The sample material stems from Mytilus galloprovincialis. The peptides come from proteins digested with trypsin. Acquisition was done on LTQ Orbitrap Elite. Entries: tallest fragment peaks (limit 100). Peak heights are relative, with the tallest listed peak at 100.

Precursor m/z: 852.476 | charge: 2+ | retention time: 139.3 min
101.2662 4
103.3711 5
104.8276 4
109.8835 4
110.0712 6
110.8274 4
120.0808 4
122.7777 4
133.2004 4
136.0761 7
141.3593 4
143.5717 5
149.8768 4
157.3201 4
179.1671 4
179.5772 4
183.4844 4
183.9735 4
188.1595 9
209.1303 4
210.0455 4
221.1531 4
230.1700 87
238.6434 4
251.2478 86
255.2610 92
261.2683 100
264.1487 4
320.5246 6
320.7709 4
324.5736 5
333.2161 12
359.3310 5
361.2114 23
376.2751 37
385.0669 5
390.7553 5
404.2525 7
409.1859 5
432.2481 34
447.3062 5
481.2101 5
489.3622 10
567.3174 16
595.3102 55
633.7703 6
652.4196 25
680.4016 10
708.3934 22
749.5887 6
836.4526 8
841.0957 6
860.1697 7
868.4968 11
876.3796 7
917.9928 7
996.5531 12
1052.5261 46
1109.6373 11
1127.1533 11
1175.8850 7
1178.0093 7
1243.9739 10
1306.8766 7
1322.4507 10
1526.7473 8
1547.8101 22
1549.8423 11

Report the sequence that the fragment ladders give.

The neutral mass calculated from the precursor m/z 852.476 and charge 2+ is 1702.937 Da.

y series, C-terminal end first, starting from the mass of water plus a proton (19.018):
y1 376.2751: +357.2573 = K(+229.16)
y2 489.3622: +113.0871 = L/I
y3 652.4196: +163.0574 = Y
y5 868.4968: +216.0772 = possibly D + T, or E + S
y6 996.5531: +128.0563 = Q
y7 1109.6373: +113.0842 = L/I
From the last y ion up to MH+: 594.31 = an unresolved gap

The b ions, taken from the N-terminus, build up from a proton (1.007):
b1 361.2114: +360.2041 = M with the terminal +229.16
b2 432.2481: +71.0367 = A
b3 595.3102: +163.0621 = Y
b4 708.3934: +113.0832 = L/I
b5 836.4526: +128.0592 = Q
b7 1052.5261: +216.0735 = possibly D + T, or E + S
Spacing between the final b ion and MH+ minus water: 633.41 = an unresolved gap

These singly charged ions give only part of the sequence: (+229.16)-MAYLQ[gap 216.0735]YLK(+229.16). L is written for L/I.

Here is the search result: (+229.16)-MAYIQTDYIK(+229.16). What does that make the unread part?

- TD: calculated 216.075, observed 216.0735
Whole peptide: calculated 1702.937 Da, measured 1702.937.

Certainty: 0.99
Fragment assignments:
Imm-Y: 136.0761
tag ion: 230.1700
a1: 333.2161
b1: 361.2114
y1: 376.2751
a2: 404.2525
b2: 432.2481
y2: 489.3622
a3: 567.3174
b3: 595.3102
y3: 652.4196
a4: 680.4016
b4: 708.3934
b5: 836.4526
y5: 868.4968
y6: 996.5531
b7: 1052.5261
y7: 1109.6373